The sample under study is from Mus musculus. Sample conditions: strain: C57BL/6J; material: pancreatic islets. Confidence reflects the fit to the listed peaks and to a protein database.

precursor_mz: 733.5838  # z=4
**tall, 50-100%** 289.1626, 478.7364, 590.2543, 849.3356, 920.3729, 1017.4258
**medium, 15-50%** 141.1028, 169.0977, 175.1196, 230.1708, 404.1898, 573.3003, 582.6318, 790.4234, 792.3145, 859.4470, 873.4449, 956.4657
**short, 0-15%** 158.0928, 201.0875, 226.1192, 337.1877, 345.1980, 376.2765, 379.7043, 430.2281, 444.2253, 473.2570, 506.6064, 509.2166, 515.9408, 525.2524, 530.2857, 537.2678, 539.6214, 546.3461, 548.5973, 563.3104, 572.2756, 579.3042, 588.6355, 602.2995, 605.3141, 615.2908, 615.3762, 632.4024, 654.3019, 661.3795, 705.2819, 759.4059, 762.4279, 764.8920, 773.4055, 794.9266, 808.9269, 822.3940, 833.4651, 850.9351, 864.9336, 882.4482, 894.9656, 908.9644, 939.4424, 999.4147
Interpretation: (tmt)-DGAERES(ph)PRPPAAAEAPAGSDGEDGGR - 0.99
Elemental formula: C112[13C]4H185N37[15N]O49P
Error: +2.3 ppm
Intensity explained: 73%
Backbone bonds with an ion: 19 of 26
Protein: La-related protein 1 (Larp1, Q6ZQ58)
Taxon: Mus musculus
Observed mass: 2930.306 Da
Residues the ladder does not order: G2-A3, P8-R9, P10-A13, G22-E23
Annotated peaks:
* 175.1196 = y1
* 289.1626 = y3
* 404.1898 = y4
* 590.2543 = y6
* 705.2819 = y7
* 792.3145 = y8
* 849.3356 = y9
* 920.3729 = y10
* 1017.4258 = y11
* 509.2166 = y11++
* 939.4424 = y20++
* 345.1980 = b1
* 473.2570 = b3
* 602.2995 = b4
* 379.7043 = b5++
* 444.2253 = b6++
* 654.3019 = b9++
* 822.3940 = b13++
* 548.5973 = b13+++
* 572.2756 = b14+++
* 615.2908 = b15+++
* 158.0928 = y1-NH3
* 999.4147 = y11-H2O
* 956.4657 = b7-H3PO4
* 478.7364 = b7-H3PO4++
* 605.3141 = b9-H3PO4++
* 773.4055 = b13-H3PO4++
* 808.9269 = b14-H3PO4++
* 873.4449 = b15-H3PO4++
* 908.9644 = b16-H3PO4++
* 141.1028 = int(PA-CO)
* 169.0977 = int(PA)
* 201.0875 = int(AE)
* 226.1192 = int(PAG)
* 337.1877 = int(PPAA)
* 537.2678 = int(PPAAAE)
* 230.1708 = tag ion